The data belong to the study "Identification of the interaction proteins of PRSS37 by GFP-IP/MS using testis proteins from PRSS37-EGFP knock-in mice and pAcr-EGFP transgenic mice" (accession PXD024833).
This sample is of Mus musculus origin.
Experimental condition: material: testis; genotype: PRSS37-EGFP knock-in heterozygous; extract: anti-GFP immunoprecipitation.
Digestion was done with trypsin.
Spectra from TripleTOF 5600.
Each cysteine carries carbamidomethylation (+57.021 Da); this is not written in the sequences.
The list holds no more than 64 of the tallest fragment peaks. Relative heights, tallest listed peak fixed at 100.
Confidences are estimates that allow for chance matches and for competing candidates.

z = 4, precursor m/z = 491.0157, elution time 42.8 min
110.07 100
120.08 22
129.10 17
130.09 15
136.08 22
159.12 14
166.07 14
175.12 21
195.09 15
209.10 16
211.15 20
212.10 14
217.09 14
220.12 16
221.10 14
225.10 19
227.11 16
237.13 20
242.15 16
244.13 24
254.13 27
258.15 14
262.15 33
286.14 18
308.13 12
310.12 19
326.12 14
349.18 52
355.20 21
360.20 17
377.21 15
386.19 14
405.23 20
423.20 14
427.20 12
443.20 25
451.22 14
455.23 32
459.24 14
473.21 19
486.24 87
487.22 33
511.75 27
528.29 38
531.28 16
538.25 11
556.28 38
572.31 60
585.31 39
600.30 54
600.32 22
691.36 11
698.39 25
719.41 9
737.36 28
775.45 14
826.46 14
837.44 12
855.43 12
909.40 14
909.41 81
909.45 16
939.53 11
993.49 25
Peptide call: NRDTLHGDIIQLVHSSR
ID confidence: 0.99
Runners-up: -
PTMs: none
Calculated mass: 1960.0239 Da
Precursor mass error: +5.0 ppm
Matched intensity: 53%
Protein: Unconventional myosin-VIIa (Myo7a, P97479)
Protein positions: 569-585
Precursor neutral mass: 1960.034 Da
Residues whose order the peaks leave open: N1-R2, G7-D8
Identified fragments:
mz,ion
110.07,imm(H)
486.24,y4
909.41,b8
572.31,a5
600.30,b5
349.18,y3
585.31,y5
487.22,b4
262.15,y2
737.36,b6
511.75,b9++
254.13,b2-NH3
698.39,y6
136.08,b2++
175.12,y1
237.13,VH internal
225.10,HS internal
310.12,HGD internal
242.15,IQ internal
826.46,y7
386.19,b3
837.44,y15-NH3++
939.53,y8